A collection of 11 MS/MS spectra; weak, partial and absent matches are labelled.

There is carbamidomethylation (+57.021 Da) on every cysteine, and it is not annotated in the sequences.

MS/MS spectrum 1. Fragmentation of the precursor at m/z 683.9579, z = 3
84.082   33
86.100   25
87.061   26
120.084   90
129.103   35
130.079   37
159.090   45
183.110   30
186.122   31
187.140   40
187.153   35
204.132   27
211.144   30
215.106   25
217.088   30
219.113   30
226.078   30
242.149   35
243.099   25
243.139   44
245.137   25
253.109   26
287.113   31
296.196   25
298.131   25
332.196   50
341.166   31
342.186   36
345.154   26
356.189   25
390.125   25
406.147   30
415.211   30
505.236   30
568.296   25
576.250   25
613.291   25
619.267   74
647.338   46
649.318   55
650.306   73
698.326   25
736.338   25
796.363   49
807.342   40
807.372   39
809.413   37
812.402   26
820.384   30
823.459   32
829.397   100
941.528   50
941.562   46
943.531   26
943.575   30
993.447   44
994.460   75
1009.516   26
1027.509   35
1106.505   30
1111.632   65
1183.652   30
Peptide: GLHEFDSLCDPEVNDFR [0.35]; or GPSGTDTVSGQSNSGNNGNNGK selected as M+1 [0.10]
Different peptides fit this precursor.
Labelled peaks (best match): 120.084 -> imm(F) | 219.113 -> b4²⁺ | 576.250 -> y9²⁺ | 807.342 -> b14²⁺

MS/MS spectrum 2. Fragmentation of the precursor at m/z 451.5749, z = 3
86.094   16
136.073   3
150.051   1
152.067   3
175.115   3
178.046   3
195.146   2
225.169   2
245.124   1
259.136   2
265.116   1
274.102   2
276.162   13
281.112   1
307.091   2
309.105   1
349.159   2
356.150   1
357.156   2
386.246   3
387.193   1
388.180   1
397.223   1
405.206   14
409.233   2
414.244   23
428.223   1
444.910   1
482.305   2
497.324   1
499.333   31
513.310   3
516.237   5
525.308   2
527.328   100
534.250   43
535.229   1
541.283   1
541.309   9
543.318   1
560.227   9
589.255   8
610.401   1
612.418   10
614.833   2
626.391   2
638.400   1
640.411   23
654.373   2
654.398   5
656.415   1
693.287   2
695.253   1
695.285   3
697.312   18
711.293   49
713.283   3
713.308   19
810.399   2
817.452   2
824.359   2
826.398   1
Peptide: not identified

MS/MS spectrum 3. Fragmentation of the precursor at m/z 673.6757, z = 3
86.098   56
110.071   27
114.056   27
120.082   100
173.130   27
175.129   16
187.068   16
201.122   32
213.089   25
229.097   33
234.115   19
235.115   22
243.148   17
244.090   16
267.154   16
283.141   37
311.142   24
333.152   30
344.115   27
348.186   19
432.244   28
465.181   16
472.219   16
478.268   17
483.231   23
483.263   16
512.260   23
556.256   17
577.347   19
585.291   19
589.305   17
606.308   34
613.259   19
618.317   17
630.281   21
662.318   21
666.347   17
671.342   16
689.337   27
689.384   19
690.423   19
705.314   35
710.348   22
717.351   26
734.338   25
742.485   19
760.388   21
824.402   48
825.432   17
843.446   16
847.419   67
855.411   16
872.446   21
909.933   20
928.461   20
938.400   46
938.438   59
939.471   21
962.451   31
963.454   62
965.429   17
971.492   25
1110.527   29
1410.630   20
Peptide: not identified

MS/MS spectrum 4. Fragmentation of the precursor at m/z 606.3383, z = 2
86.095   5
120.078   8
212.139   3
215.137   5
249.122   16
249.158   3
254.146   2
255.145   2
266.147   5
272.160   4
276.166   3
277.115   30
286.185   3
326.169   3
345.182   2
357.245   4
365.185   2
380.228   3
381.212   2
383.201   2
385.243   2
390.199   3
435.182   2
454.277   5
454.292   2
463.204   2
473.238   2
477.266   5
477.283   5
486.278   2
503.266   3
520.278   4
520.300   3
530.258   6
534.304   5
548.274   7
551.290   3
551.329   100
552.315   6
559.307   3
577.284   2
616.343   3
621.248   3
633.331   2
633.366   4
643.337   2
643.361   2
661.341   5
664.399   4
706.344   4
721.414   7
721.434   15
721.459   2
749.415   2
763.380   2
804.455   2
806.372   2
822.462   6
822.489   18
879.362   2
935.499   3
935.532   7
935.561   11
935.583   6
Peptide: no peptide assigned

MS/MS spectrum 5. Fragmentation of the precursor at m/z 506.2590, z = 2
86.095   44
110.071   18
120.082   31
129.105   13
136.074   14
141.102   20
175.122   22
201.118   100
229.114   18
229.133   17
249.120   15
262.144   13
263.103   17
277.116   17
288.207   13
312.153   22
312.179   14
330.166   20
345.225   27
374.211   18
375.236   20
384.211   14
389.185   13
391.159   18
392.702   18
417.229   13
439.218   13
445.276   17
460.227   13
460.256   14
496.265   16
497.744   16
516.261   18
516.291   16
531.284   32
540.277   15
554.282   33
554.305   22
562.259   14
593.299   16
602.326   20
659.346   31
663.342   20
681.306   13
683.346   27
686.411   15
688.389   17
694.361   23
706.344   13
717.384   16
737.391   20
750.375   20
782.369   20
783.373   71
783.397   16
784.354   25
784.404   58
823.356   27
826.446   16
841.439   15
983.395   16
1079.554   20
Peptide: unknown

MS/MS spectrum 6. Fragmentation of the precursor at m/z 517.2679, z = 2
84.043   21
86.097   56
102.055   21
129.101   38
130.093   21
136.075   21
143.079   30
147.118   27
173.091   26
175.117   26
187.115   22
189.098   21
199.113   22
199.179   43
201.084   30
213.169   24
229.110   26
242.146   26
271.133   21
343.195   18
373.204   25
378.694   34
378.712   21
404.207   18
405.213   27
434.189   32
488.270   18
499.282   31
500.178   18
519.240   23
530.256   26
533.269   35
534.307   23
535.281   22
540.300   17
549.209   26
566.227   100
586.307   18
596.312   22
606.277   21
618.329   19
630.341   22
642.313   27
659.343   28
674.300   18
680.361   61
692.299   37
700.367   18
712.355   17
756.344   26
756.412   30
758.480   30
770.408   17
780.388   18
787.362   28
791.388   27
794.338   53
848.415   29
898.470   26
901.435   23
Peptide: not identified

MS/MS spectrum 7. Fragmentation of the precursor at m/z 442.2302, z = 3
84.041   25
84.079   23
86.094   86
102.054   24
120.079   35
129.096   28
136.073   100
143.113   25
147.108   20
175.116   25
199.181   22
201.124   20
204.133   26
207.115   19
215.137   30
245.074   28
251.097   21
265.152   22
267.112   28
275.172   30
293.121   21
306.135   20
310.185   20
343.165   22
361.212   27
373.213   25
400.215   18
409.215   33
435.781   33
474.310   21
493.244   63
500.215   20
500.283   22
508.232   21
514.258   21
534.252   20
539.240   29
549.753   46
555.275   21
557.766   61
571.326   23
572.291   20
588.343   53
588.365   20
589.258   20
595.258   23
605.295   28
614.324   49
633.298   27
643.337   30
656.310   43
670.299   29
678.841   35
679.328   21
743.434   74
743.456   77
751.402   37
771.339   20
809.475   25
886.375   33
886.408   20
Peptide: not identified

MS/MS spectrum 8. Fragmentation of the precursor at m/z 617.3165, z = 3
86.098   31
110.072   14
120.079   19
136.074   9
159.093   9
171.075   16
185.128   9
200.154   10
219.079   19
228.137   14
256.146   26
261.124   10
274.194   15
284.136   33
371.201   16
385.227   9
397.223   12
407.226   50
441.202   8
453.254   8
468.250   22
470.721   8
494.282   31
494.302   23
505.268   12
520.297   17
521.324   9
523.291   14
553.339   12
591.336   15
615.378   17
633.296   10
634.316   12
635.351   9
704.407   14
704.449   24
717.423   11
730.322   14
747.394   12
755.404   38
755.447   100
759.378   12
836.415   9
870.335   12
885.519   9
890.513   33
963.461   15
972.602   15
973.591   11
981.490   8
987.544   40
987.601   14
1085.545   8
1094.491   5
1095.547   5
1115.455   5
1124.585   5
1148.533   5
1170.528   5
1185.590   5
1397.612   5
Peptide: unassigned

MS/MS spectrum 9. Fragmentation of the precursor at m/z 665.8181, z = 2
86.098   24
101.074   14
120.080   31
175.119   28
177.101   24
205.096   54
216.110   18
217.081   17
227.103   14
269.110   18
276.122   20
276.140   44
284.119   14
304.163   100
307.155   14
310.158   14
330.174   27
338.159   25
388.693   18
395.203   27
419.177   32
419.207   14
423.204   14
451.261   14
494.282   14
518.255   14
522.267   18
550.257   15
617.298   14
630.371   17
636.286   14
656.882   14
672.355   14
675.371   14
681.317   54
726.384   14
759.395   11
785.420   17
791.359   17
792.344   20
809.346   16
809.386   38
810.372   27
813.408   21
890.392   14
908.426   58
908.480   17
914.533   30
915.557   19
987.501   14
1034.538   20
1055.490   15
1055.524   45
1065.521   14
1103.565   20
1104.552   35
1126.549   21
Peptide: GFAYVQFEDVR [0.40]
Labelled peaks: 120.080 -> imm(F) | 175.119 -> y1 | 177.101 -> a2 | 205.096 -> b2 | 518.255 -> y4 | 813.408 -> b7 | 1055.524 -> y8 | 1126.549 -> y9

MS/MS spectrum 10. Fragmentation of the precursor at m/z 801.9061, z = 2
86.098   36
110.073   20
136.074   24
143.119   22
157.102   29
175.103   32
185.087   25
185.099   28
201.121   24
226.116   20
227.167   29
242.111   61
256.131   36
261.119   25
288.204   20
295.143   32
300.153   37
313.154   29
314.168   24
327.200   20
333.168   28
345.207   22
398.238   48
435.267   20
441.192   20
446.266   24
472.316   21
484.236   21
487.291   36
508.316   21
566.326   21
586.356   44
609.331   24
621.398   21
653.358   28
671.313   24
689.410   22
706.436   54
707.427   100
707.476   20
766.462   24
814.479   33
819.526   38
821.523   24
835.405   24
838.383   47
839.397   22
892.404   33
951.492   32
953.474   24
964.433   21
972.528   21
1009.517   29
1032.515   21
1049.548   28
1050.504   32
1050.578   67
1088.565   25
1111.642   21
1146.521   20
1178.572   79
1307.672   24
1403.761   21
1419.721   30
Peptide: no confident match

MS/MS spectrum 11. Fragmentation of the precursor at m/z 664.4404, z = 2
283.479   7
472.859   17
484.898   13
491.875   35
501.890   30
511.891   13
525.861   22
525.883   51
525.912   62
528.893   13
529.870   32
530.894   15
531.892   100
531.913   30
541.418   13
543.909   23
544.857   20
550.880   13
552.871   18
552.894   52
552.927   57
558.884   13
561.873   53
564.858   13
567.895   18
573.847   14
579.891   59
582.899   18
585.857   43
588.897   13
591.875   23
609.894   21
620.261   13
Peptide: unknown

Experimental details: The sample comes from Homo sapiens. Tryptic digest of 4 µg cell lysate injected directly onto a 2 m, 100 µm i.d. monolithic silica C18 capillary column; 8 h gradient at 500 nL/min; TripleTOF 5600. Protease used: trypsin. What were the spectra measured on? TripleTOF 5600.